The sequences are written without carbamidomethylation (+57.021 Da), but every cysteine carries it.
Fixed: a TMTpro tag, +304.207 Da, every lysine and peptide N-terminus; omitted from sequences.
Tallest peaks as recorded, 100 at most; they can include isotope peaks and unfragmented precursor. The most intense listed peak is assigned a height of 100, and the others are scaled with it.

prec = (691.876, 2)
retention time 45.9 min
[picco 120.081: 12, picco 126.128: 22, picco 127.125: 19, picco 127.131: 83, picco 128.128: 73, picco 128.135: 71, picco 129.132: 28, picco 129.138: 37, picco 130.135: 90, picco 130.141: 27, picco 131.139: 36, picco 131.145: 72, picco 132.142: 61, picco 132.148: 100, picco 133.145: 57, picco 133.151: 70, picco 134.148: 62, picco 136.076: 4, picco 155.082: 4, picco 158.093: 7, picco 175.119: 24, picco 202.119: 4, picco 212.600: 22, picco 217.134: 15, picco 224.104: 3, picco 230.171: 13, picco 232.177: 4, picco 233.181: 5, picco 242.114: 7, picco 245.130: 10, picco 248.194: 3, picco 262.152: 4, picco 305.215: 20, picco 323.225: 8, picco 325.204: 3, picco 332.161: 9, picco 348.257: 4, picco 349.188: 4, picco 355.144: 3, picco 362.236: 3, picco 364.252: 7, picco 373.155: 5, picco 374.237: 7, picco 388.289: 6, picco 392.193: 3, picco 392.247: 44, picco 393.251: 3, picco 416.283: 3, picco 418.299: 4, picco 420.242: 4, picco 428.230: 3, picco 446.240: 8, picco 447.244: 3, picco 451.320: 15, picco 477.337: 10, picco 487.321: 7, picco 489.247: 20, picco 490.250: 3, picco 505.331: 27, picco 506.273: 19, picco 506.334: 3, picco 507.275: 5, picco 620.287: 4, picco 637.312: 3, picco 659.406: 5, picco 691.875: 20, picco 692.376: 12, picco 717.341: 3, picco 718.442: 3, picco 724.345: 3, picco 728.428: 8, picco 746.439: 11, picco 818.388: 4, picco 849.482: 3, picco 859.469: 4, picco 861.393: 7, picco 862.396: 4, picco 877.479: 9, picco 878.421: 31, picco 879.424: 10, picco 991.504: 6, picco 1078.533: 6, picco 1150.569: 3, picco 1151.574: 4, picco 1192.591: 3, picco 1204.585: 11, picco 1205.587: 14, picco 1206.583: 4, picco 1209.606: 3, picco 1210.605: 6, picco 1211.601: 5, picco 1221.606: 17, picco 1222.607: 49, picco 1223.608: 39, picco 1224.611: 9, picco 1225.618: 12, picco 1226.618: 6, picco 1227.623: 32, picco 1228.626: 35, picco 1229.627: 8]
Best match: SLPGSMPFSR (99%)
Modified residues: only the fixed ones
Calculated monoisotopic mass: 1381.7349 Da
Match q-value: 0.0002
Source protein: Galectin-5 (Lgals5, P47967)
Position in protein: 83-92
Precursor neutral mass: 1381.737 Da
Order not fixed by the main ion series: P3-G4, P7-F8
Peak labels: Imm-F = 120.081, tag reporter = 126.128, tag reporter = 127.125, tag reporter = 127.131, tag reporter = 128.128, tag reporter = 128.135, tag reporter = 129.132, tag reporter = 129.138, tag reporter = 130.135, tag reporter = 130.141, tag reporter = 131.139, tag reporter = 131.145, tag reporter = 132.142, tag reporter = 132.148, tag reporter = 133.145, tag reporter = 133.151, tag reporter = 134.148, y1-NH3 = 158.093, y1 = 175.119, PGS-H2O internal = 224.104, PGS internal = 242.114, y2 = 262.152, cleaved tag = 305.215, PFS internal = 332.161, a1 = 364.252, PGSM internal = 373.155, y3-NH3 = 392.193, b1 = 392.247, b1 isotope = 393.251, a2 = 477.337, b2-H2O = 487.321, y4-NH3 = 489.247, y4-NH3 isotope = 490.250, b2 = 505.331, y4 = 506.273, b2 isotope = 506.334, y4 isotope = 507.275, y5-NH3 = 620.287, y5 = 637.312, b4 = 659.406, precursor++ = 691.875, precursor++ isotope = 692.376, a5 = 718.442, y6 = 724.345, b5-H2O = 728.428, b5 = 746.439, a6 = 849.482, b6-H2O = 859.469, y8-NH3 = 861.393, y8-NH3 isotope = 862.396, b6 = 877.479, y8 = 878.421, y8 isotope = 879.424, y9 = 991.504

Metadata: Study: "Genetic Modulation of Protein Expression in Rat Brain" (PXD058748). Species: Rattus norvegicus. Sample conditions: material: whole brain. The peptides result from digestion with trypsin. How were the spectra acquired? On Orbitrap Fusion, using HCD.